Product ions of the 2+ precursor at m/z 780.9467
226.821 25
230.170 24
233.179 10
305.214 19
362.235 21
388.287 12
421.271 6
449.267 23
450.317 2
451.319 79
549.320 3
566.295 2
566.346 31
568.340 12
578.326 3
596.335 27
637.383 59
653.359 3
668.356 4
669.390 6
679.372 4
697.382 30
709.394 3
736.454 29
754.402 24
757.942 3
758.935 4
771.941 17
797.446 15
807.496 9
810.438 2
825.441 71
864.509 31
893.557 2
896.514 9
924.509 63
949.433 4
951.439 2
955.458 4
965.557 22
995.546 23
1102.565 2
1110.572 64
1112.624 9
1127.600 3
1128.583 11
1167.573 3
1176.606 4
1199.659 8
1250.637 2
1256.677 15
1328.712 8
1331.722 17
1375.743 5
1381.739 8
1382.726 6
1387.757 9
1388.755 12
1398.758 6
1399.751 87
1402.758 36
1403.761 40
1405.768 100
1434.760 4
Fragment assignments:
| m/z | ion |
|---|---|
| 451.319 | y1 +K(+304.21) |
| 566.346 | y2 +D |
| 637.383 | y3 +A |
| 736.454 | y4 +V |
| 864.509 | y6 +GA |
| 965.557 | y7 +T |
| 1112.624 | y8 +F |
| 1199.659 | y9 +S |
| 362.235 | b1 +(+304.21)-G |
| 449.267 | b2 +S |
| 596.335 | b3 +F |
| 697.382 | b4 +T |
| 754.402 | b5 +G |
| 825.441 | b6 +A |
| 924.509 | b7 +V |
| 995.546 | b8 +A |
| 1110.572 | b9 +D |
| 549.320 | y2-NH3 |
| 578.326 | b3-H2O |
| 679.372 | b4-H2O |
| 421.271 | a2 |
| 568.340 | a3 |
| 669.390 | a4 |
| 797.446 | a6 |
| 896.514 | a7 |
| 771.941 | p-H2O^2+ |
| 305.214 | tag ion |
Sequences that fit:
  (+304.21)-GSFTGAVADK(+304.21) | 0.99
Elemental formula: C57[13C]14H115N13[15N]4O21; Monoisotopic mass: 1559.8805 Da; Mass error: -1.0 ppm; Share of listed intensity explained: 59%; Bond coverage: 9 of 9; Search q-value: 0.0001; Source protein: Regulator protein pilR (pilR, Q6MMW0); Location: 218-227; Protein's organism: Bdellovibrio bacteriovorus; Neutral mass: 1559.879 Da; Order not fixed by the main ion series: none

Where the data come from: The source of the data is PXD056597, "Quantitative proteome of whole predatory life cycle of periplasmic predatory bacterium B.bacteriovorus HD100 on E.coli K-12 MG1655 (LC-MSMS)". The material is from Bdellovibrio bacteriovorus HD100. The sample was digested using trypsin. Mass spectrometer: Orbitrap Fusion Lumos.